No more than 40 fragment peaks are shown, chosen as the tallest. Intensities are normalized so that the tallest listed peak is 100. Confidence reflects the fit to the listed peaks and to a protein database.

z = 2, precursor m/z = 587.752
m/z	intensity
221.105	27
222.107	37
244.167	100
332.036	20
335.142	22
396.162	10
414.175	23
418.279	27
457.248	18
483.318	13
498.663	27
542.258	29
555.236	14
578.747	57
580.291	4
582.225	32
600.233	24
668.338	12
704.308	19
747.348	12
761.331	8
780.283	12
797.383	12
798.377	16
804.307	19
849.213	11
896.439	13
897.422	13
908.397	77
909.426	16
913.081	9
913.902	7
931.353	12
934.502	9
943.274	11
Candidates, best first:
1. EHFGEESDPK, firm
Intensity explained: 47% | Bonds covered: 5 of 9 | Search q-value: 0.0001 | Species: Bos taurus | Precursor neutral mass: 1173.489 Da | Residues the ladder does not order: E1-H2, E6-D8, P9-K10
Fragment assignments: 244.167 = y2; 396.162 = b3-H2O; 414.175 = b3; 578.747 = prec-H2O(2+); 582.225 = b5-H2O; 600.233 = b5; 704.308 = y6; 761.331 = y7; 908.397 = y8; 931.353 = b8

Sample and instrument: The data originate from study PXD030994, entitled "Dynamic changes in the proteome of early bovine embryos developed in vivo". The analysed material came from Bos taurus. The sample: strain: Holstein (donor dams); material: pooled embryos; setting: developed in vivo; time: blastocyst. Cleaved with trypsin. The instrument in this experiment was timsTOF Pro.